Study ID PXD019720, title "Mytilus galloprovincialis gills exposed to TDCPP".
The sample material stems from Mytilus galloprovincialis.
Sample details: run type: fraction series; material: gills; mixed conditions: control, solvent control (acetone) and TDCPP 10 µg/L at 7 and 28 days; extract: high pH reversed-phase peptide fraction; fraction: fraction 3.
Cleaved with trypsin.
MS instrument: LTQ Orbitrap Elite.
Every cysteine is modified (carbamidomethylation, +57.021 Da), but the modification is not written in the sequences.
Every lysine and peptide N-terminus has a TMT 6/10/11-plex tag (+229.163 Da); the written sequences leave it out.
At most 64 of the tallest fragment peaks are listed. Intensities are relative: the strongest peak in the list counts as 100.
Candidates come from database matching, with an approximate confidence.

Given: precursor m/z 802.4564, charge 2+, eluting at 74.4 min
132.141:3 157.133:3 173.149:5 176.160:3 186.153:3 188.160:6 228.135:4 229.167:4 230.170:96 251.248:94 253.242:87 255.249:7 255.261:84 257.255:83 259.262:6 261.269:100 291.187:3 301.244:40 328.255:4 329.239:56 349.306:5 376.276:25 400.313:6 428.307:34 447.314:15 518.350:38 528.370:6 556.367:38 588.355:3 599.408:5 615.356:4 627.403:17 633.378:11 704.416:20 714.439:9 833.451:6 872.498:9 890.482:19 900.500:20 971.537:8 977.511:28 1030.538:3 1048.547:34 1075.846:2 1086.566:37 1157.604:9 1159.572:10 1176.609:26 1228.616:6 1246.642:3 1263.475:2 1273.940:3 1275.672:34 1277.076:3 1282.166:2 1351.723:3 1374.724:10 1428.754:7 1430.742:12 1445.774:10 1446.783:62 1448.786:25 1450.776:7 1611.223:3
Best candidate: VVQASGEADAAK - almost certain, 99%
Modifications: only the fixed ones
Matched intensity: 49%
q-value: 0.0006
Source protein: Prohibitin (MGAL_10B003470, A0A8B6BJW5)
Residues: 225-236
Organism: Mytilus galloprovincialis
Interpreted peaks:
376.28	y1
447.31	y2
518.35	y3
633.38	y4
704.42	y5
833.45	y6
890.48	y7
977.51	y8
1048.55	y9
1176.61	y10
1275.67	y11
329.24	b1
428.31	b2
556.37	b3
627.40	b4
714.44	b5
900.50	b7
971.54	b8
1086.57	b9
1157.60	b10
1030.54	y9-H2O
1159.57	y10-NH3
301.24	a1
400.31	a2
528.37	a3
599.41	a4
228.14	int. VQ
230.17	whole tag